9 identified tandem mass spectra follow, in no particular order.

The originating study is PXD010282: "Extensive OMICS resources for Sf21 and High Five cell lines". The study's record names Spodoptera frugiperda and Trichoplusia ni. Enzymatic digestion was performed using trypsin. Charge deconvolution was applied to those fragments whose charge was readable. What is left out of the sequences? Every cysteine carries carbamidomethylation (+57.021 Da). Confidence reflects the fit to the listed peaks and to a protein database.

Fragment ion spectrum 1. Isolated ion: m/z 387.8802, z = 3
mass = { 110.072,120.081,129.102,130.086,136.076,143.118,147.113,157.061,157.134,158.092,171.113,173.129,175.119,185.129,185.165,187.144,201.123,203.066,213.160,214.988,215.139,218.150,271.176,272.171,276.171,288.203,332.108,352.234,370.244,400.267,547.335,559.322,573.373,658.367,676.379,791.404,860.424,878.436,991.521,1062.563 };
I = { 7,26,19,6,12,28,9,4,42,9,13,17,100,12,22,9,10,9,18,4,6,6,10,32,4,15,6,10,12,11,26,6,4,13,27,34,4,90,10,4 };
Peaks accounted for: 175.119 y1, 272.171 y2, 400.267 y3, 547.335 y4, 676.379 y5, 791.404 y6, 878.436 y7, 991.521 y8, 1062.563 y9, 171.113 b2, 158.092 y1-NH3, 658.367 y5-H2O, 860.424 y7-H2O, 143.118 a2, 157.134 internal-AL-CO, 173.129 internal-LS-CO, 185.129 internal-AL, 201.123 internal-LS, 203.066 internal-SD, 276.171 internal-FK, 332.108 internal-SDE, 120.081 imm F
First choice: VALSDEFKPR
Probability: 0.99
Other contenders: none found
Neutral mass: 1160.619 Da

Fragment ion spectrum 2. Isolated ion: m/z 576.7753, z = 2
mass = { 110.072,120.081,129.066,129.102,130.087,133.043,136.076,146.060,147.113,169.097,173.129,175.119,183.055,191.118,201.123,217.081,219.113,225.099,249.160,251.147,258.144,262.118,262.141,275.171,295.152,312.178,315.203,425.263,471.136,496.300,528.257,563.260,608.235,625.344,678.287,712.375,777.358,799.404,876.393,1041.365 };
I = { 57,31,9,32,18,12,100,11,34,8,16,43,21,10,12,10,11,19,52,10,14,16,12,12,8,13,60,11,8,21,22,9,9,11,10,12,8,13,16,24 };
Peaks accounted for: 147.113 y1, 275.171 y2, 876.393 y7, 129.102 y1-H2O, 130.087 y1-NH3, 258.144 y2-NH3, 249.160 a2, 136.076 imm Y
First choice: YIEEDDIQK
Probability: 0.90
Other contenders: none found
Neutral mass: 1151.536 Da

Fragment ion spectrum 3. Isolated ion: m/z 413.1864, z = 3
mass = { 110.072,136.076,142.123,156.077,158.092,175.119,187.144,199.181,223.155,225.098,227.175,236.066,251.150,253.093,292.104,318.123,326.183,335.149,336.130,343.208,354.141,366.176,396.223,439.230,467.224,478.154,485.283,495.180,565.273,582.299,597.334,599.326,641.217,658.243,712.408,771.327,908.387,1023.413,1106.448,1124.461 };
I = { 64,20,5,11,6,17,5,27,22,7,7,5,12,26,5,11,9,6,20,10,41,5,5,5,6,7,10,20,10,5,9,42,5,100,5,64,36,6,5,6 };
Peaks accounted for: 175.119 y1, 335.149 y2, 495.180 y3, 658.243 y4, 771.327 y5, 908.387 y6, 1023.413 y7, 1124.461 y8, 467.224 b4, 158.092 y1-NH3, 318.123 y2-NH3, 478.154 y3-NH3, 641.217 y4-NH3, 1106.448 y8-H2O, 187.144 a2, 439.230 a4, 223.155 internal-HI-CO, 225.098 internal-DH-CO, 251.150 internal-HI, 253.093 internal-DH, 336.130 internal-TDH-H2O, 354.141 internal-TDH, 366.176 internal-DHI, 110.072 imm H, 136.076 imm Y
First choice: ITDHIYCCR
Probability: 0.99
Other contenders: none found
Neutral mass: 1236.537 Da

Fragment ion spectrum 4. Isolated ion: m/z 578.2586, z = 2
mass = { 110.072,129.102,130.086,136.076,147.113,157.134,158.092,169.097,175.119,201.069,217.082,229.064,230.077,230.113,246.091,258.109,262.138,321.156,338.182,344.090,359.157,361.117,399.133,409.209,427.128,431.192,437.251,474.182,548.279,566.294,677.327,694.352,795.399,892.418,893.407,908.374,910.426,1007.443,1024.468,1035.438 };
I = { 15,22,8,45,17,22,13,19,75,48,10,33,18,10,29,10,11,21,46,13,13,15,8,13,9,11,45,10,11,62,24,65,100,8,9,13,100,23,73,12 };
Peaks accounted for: 175.119 y1, 338.182 y2, 437.251 y3, 566.294 y4, 694.352 y5, 795.399 y6, 910.426 y7, 1024.468 y8, 246.091 b2, 361.117 b3, 158.092 y1-NH3, 321.156 y2-NH3, 548.279 y4-H2O, 677.327 y5-NH3, 892.418 y7-H2O, 893.407 y7-NH3, 1007.443 y8-NH3, 229.064 b2-NH3, 344.090 b3-NH3, 217.082 internal-DT, 230.077 internal-ND, 230.113 internal-TQ, 258.109 internal-QE, 359.157 internal-TQE, 474.182 internal-DTQE, 136.076 imm Y
First choice: MNDTQEVYR
Probability: 0.99
Other contenders: none found
Protein match: Large ribosomal subunit protein mL42 (SFRICE_009326, A0A2H1X136); Neutral mass: 1154.503 Da

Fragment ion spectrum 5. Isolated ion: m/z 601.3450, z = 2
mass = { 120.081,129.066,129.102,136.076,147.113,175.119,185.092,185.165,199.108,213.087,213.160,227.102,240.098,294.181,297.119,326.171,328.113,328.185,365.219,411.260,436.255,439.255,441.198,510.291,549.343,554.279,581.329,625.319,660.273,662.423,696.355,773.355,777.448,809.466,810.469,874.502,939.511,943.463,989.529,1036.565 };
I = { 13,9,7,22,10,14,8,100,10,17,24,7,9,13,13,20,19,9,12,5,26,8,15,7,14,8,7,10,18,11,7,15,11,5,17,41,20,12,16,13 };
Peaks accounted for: 147.113 y1, 294.181 y2, 365.219 y3, 436.255 y4, 549.343 y5, 662.423 y6, 777.448 y7, 874.502 y8, 989.529 y9, 213.160 b2, 328.185 b3, 129.102 y1-H2O, 185.165 a2, 185.092 internal-DP-CO, 213.087 internal-DP, 326.171 internal-PDL, 328.113 internal-DPD, 439.255 internal-PDLI, 441.198 internal-DPDL, 510.291 internal-PDLIA, 581.329 internal-PDLIAA, 120.081 imm F
First choice: LVDPDLIAAFK
Probability: 0.99
Other contenders: none found
Neutral mass: 1200.675 Da

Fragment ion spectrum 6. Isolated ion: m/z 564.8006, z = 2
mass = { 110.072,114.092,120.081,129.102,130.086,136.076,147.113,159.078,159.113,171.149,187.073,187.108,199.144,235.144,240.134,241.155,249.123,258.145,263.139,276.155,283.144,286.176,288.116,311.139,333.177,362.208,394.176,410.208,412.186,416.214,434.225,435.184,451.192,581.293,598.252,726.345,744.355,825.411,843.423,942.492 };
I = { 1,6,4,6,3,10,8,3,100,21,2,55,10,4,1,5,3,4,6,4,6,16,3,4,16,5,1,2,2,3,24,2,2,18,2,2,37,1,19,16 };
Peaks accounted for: 147.113 y1, 276.155 y2, 333.177 y3, 434.225 y4, 581.293 y5, 744.355 y6, 843.423 y7, 942.492 y8, 187.108 b2, 286.176 b3, 129.102 y1-H2O, 130.086 y1-NH3, 258.145 y2-H2O, 416.214 y4-H2O, 726.345 y6-H2O, 825.411 y7-H2O, 159.113 a2, 159.078 internal-TG, 171.149 internal-VV-CO, 199.144 internal-VV, 235.144 internal-VY-CO, 249.123 internal-FT, 263.139 internal-VY, 283.144 internal-YF-CO, 311.139 internal-YF, 362.208 internal-VVY, 394.176 internal-YFT-H2O, 410.208 internal-VYF, 412.186 internal-YFT, 435.184 internal-FTGE, 120.081 imm F, 136.076 imm Y
First choice: SVVVYFTGEK
Probability: 0.99
Other contenders: none found
Protein match: Thioredoxin domain-containing protein 17 (LOC118266698, A0A2H1VFA7); Neutral mass: 1127.587 Da

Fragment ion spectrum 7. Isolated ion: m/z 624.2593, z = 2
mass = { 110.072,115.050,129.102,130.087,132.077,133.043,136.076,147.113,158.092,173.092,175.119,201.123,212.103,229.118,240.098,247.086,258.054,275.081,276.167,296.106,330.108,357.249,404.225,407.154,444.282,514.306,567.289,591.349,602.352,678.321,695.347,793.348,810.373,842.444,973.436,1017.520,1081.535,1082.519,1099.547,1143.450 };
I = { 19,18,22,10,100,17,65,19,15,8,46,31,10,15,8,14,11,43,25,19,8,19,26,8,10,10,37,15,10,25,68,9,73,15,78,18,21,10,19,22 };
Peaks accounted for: 175.119 y1, 276.167 y2, 404.225 y3, 567.289 y4, 695.347 y5, 810.373 y6, 973.436 y7, 275.081 b2, 158.092 y1-NH3, 678.321 y5-NH3, 793.348 y6-NH3, 258.054 b2-NH3, 247.086 a2, 407.154 internal-YDQ, 133.043 imm C(cam), 136.076 imm Y
First choice: NCYDQYQTR
Probability: 0.99
Other contenders: none found
Neutral mass: 1246.504 Da

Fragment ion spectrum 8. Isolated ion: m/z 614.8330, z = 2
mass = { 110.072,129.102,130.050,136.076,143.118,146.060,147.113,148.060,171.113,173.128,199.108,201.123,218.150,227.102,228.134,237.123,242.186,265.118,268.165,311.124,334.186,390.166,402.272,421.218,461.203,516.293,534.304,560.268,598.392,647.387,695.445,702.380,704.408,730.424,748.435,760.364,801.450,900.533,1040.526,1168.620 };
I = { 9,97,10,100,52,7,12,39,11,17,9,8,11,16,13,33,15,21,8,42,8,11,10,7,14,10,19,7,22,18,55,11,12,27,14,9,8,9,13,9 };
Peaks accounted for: 148.060 y1, 311.124 y2, 171.113 b2, 268.165 b3, 704.408 b7, 130.050 y1-H2O, 900.533 b9-H2O, 143.118 a2, 334.186 internal-PVH, 421.218 internal-PVHS, 534.304 internal-PVHSL, 647.387 internal-PVHSLI, 110.072 imm H, 136.076 imm Y
First choice: GIPVHSLITYE
Probability: 0.99
Other contenders: none found
Neutral mass: 1227.651 Da

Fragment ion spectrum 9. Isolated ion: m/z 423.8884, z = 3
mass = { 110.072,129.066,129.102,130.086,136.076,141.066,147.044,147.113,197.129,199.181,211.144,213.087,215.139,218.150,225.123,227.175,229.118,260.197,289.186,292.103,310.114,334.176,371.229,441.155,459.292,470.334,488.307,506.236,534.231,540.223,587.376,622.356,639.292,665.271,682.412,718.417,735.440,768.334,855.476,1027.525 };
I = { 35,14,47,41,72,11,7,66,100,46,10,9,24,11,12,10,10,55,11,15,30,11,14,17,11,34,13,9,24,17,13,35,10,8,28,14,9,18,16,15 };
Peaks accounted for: 147.113 y1, 260.197 y2, 488.307 y4, 587.376 y5, 718.417 y6, 855.476 y7, 1027.525 y9, 129.102 y1-H2O, 130.086 y1-NH3, 371.229 y3-H2O, 225.123 b2-H2O, 534.231 b5-H2O, 665.271 b6-H2O, 215.139 a2, 310.114 internal-GDH, 441.155 internal-GDHM, 110.072 imm H
First choice: ELGDHMVVEIK
Probability: 0.99
Other contenders: none found
Neutral mass: 1268.643 Da